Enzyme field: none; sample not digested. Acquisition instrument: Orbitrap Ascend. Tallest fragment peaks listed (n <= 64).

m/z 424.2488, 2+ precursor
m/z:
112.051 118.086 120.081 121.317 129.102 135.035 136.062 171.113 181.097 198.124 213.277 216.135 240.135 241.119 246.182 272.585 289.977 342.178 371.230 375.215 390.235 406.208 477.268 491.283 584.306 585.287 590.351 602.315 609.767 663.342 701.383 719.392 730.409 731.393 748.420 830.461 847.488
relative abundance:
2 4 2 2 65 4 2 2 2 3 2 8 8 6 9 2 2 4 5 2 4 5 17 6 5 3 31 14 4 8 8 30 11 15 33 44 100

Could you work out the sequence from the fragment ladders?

With m/z 424.2488 and charge 2+, the precursor has a neutral mass of 846.483 Da.

The y ladder begins at 19.018 (water plus a proton) and is read from the C-terminus:
y1 118.086: +99.068 = V
y2 246.182: +128.096 = K
y4 390.235: +144.053 = a gap that fits G + S (order open)
y5 477.268: +87.033 = S
y6 590.351: +113.083 = L/I
y7 719.392: +129.041 = E
From the end of the y ladder to the whole peptide (MH+): 128.10 = K

b fragments, read from the N-terminus, starting with one proton (1.007):
b 371.230: +370.223 = residues left unassigned
b 602.315: +231.085 = a gap that fits C + K, or C + Q (order open)
b 730.409: +128.094 = K
Gap from the last b ion to MH+ - H2O: 99.07 = V

The steps fix KELS<gap 144.053>KV, where a mass stands for residues that they leave open. Any L could be I.

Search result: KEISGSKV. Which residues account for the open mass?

The gap of 144.053 is GS, calculated 144.053.
The whole peptide comes to 846.481 Da, against 846.483 measured.

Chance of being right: 99%
Identified fragments: 118.086 is y1 | 240.135 is b2-18 | 241.119 is b2-17 | 246.182 is y2 | 371.230 is b3 | 390.235 is y4 | 477.268 is y5 | 584.306 is b6-18 | 585.287 is b6-17 | 590.351 is y6 | 602.315 is b6 | 701.383 is y7-18 | 719.392 is y7 | 730.409 is b7 | 847.488 is p